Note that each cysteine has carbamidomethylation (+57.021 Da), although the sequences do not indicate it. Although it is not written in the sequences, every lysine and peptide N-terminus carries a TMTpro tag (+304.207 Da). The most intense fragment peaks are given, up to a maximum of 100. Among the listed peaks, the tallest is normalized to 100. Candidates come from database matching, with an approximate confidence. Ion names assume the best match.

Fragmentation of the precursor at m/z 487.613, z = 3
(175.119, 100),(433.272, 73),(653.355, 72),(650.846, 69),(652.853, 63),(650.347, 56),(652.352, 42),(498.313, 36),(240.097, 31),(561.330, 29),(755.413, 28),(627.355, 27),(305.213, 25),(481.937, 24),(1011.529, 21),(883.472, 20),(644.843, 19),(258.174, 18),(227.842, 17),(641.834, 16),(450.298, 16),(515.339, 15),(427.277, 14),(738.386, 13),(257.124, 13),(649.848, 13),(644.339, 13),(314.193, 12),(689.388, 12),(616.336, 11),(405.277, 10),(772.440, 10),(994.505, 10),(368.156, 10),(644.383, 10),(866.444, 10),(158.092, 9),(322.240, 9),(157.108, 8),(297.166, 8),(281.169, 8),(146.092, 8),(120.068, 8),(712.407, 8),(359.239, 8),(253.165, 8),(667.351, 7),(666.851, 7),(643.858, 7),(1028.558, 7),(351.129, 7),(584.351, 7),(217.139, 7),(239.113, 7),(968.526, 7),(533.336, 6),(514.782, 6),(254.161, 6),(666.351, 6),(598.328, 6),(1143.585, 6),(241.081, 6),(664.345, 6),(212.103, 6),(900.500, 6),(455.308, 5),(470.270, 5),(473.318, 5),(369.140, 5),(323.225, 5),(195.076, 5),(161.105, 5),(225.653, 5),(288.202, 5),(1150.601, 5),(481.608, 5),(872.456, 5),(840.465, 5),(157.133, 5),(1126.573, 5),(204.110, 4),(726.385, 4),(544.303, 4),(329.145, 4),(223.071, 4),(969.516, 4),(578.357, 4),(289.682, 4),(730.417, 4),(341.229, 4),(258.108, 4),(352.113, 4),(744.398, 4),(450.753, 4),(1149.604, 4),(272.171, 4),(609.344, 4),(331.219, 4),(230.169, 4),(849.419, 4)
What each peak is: [(175.12, "y1 +R"), (331.22, "y2 +R"), (515.34, "y4 +AL"), (258.17, "y4(2+)"), (644.38, "y5 +E"), (772.44, "y6 +Q"), (900.50, "y7 +Q"), (450.75, "y7(2+)"), (1028.56, "y8 +Q"), (514.78, "y8(2+)"), (433.27, "b1 +Q"), (561.33, "b2 +Q"), (689.39, "b3 +Q"), (643.86, "b8(2+)"), (157.11, "y1-H2O"), (158.09, "y1-NH3"), (314.19, "y2-NH3"), (427.28, "y3-NH3"), (498.31, "y4-NH3"), (627.36, "y5-NH3"), (755.41, "y6-NH3"), (883.47, "y7-NH3"), (1011.53, "y8-NH3"), (544.30, "b2-NH3"), (405.28, "a1"), (533.34, "a2"), (481.61, "precursor-H2O(3+)"), (481.94, "precursor-NH3(3+)"), (329.15, "int QEA"), (341.23, "int ALR"), (470.27, "int EALR"), (305.21, "intact tag")]
Peptide call: QQQQEALRR
Conf.: secure
Modified residues: only the fixed ones; Monoisotopic mass: 1459.8180 Da; Explained intensity: 42%; Bond coverage: 7 of 8; Protein: GRB10-interacting GYF protein 2 (GIGYF2, Q6Y7W6); Species: Homo sapiens; Residues whose order the peaks leave open: A6-L7

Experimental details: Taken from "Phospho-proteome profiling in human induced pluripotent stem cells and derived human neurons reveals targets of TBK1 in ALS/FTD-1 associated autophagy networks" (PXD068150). Organism: Homo sapiens. Recorded for this sample: method: TMTpro 18-plex, Orbitrap HCD MS2. Proteolysis: trypsin. Peptide fragmentation: HCD.